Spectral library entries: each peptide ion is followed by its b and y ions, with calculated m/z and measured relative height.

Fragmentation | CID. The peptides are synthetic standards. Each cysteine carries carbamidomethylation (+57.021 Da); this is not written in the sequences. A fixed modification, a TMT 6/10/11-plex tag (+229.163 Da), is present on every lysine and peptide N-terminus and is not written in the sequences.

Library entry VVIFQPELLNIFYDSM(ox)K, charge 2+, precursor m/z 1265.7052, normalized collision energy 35
376.28|7 "y1"
428.31|18 "b2"
541.39|36 "b3"
610.34|21 "y3"
688.46|29 "b4"
725.37|7 "y4"
816.52|100 "b5"
888.43|7 "y5"
921.98|4 "y13++"
995.51|4 "y14++"
1035.50|21 "y6"
1042.61|11 "b7"
1052.06|4 "y15++"
1101.59|4 "y16++"
1148.59|14 "y7"
1155.70|21 "b8"
1268.78|4 "b9"
1375.71|14 "y9"
1382.82|7 "b10"
1488.80|7 "y10"
1495.91|21 "b11"
1642.98|7 "b12"
1714.89|86 "y12"
1806.04|7 "b13"
1842.95|14 "y13"
1921.07|21 "b14"
1990.02|18 "y14"

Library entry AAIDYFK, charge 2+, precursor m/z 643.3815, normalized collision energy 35
301.21|20 "b1"
372.24|22 "b2"
376.28|30 "y1"
401.22|2 "y4++"
457.76|7 "y5++"
485.33|22 "b3"
523.34|16 "y2"
600.36|100 "b4"
686.41|98 "y3"
763.42|12 "b5"
801.43|34 "y4"
910.49|14 "b6"
914.52|18 "y5"
985.56|24 "y6"

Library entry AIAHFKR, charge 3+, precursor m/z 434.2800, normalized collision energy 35
175.12|14 "y1"
266.69|2 "y2++"
301.21|7 "b1"
311.70|24 "b4++"
340.23|5 "y3++"
385.23|7 "b5++"
408.76|8 "y4++"
414.29|92 "b2"
444.27|5 "y5++"
485.33|32 "b3"
500.82|10 "y6++"
532.38|1 "y2"
563.86|100 "b6++"
622.39|10 "b4"
679.45|1 "y3"
769.46|3 "b5"

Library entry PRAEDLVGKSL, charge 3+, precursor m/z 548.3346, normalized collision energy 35
219.13|2 "y2"
242.17|2 "b2++"
342.21|8 "b4++"
366.74|2 "y5++"
399.72|100 "b5++"
456.26|13 "b6++"
505.80|17 "b7++"
534.31|7 "b8++"
576.39|4 "y3"
633.41|33 "y4"
712.93|9 "b9++"
732.48|9 "y5"
756.45|2 "b10++"
798.43|3 "b5"
845.57|25 "y6"
911.51|6 "b6"
960.59|2 "y7"
1010.58|2 "b7"

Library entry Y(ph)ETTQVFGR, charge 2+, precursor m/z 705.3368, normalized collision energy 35
232.14|16 "y2"
379.21|61 "y3"
473.20|25 "b1"
478.28|61 "y4"
602.24|48 "b2"
606.34|36 "y5"
707.38|3 "y6"
804.34|12 "b4"
808.43|62 "y7"
932.40|73 "b5"
937.47|34 "y8"
1031.46|100 "b6"
1178.53|42 "b7"
1235.55|35 "b8"